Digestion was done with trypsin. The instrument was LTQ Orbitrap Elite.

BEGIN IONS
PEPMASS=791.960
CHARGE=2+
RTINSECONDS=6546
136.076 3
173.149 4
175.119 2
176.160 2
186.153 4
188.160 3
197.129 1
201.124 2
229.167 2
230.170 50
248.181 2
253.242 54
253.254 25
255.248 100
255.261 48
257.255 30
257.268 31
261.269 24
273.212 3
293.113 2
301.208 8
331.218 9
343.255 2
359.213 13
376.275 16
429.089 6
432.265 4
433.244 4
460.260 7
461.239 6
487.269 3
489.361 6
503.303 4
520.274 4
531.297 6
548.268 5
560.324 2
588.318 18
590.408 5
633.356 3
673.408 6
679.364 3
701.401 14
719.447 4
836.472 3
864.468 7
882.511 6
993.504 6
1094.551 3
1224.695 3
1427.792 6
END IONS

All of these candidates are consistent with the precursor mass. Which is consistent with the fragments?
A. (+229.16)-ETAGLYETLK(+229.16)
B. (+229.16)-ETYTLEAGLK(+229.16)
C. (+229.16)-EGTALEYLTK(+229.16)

Answer: A

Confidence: confident
Fragment annotation:
| m/z | ion |
|---|---|
| 136.076 | immonium Y |
| 230.170 | whole tag |
| 331.218 | a(1)+ |
| 359.213 | b(1)+ |
| 376.275 | y(1)+ |
| 432.265 | a(2)+ |
| 433.244 | y(5)-NH3++ |
| 460.260 | b(2)+ |
| 489.361 | y(2)+ |
| 503.303 | a(3)+ |
| 531.297 | b(3)+ |
| 560.324 | a(4)+ |
| 588.318 | b(4)+ |
| 590.408 | y(3)+ |
| 673.408 | a(5)+ |
| 701.401 | b(5)+ |
| 719.447 | y(4)+ |
| 836.472 | a(6)+ |
| 864.468 | b(6)+ |
| 882.511 | y(5)+ |
| 993.504 | b(7)+ |
| 1094.551 | b(8)+ |
| 1224.695 | y(9)+ |